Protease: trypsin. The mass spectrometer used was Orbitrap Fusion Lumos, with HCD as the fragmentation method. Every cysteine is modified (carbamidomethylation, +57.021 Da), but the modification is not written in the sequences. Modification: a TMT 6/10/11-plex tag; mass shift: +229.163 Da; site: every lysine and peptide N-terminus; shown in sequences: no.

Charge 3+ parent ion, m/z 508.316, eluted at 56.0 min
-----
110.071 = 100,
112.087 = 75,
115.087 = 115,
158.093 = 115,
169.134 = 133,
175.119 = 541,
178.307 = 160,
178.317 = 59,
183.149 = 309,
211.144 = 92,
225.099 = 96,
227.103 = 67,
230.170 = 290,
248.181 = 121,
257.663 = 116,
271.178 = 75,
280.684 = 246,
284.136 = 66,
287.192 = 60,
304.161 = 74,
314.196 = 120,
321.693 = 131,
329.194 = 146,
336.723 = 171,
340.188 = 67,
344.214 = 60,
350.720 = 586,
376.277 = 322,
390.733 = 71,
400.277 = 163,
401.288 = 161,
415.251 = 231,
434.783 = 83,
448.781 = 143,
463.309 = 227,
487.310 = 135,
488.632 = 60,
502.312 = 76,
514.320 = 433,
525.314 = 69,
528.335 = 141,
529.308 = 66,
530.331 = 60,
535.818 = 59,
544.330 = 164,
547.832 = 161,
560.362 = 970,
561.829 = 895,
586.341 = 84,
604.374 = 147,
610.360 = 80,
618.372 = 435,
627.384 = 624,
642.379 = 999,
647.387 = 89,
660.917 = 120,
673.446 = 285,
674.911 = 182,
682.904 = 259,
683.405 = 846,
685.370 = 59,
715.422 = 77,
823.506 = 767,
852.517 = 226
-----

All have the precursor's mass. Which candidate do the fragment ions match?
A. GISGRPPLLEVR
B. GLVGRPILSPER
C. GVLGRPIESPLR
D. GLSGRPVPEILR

Answer: D
Matched b and y ions by option: 8 for A, 5 for B, 4 for C and 15 for D.

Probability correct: 99%
What each peak is: {"175.119": "y1", "401.288": "y3", "530.331": "y4", "627.384": "y5", "314.196": "y5^2+", "823.506": "y7", "287.192": "b1", "400.277": "b2", "487.310": "b3", "544.330": "b4", "350.720": "b5^2+", "448.781": "b7^2+", "561.829": "b9^2+", "618.372": "b10^2+", "674.911": "b11^2+", "158.093": "y1-NH3", "271.178": "y2-NH3", "610.360": "y5-NH3", "683.405": "b5-NH3", "390.733": "b6-NH3^2+", "502.312": "precursor-H2O^3+", "227.103": "internal PE", "340.188": "internal PEI", "112.087": "imm(R-NH3)", "230.170": "cleaved tag"}
Likely also present: NAVQPILPSK (3+, m/z 508.99): y1 376.277, b2 415.251, y2 463.309, b3 514.320, y3 560.362, b4 642.379, y4 673.446, b6 852.517